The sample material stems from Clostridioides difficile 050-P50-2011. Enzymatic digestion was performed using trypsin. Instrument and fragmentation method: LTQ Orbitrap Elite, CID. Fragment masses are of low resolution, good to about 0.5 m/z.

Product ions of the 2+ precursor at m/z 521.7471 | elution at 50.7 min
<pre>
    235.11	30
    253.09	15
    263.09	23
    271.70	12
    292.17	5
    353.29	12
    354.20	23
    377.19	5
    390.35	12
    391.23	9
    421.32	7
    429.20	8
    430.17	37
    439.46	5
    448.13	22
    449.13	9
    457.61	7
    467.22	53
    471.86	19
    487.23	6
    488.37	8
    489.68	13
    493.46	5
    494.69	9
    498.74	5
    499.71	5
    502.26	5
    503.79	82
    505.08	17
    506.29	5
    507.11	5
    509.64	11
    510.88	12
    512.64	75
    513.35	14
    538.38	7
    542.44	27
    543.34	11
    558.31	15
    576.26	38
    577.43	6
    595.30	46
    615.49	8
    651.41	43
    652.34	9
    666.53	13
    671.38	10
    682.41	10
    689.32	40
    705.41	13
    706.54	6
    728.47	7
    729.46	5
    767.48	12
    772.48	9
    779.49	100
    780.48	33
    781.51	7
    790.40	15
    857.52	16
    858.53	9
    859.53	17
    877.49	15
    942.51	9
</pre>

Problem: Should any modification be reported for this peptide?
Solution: Yes. Modification entry: oxidation on M3.

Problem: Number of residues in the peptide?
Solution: Residues: 11.

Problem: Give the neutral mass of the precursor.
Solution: 1041.480 Da, calculated as (m/z − 1.00728) × 2.

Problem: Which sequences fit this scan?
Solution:
#1 GAM(+15.99)TAGALTSF 99%

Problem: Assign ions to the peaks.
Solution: 235.11 = y2-18; 253.09 = y2; 354.20 = y3; 377.19 = b4; 430.17 = b5-18; 448.13 = b5; 449.13 = b5 isotope; 467.22 = y4; 487.23 = b6-18; 505.08 = b6; 512.64 = precursor-18^2+; 538.38 = y5; 558.31 = b7-18; 576.26 = b7; 595.30 = y6; 671.38 = b8-18; 689.32 = b8; 767.48 = y8; 790.40 = b9; 877.49 = b10

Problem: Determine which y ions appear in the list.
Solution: y2, y3, y4, y5, y6 and y8.

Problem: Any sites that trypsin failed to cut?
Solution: None.

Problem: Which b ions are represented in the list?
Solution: b4, b5, b6, b7, b8, b9 and b10.

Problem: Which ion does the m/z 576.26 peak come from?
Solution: For m/z 576.26, the assignment is b7: the first 7 residues (GAMTAGA), charge 1+.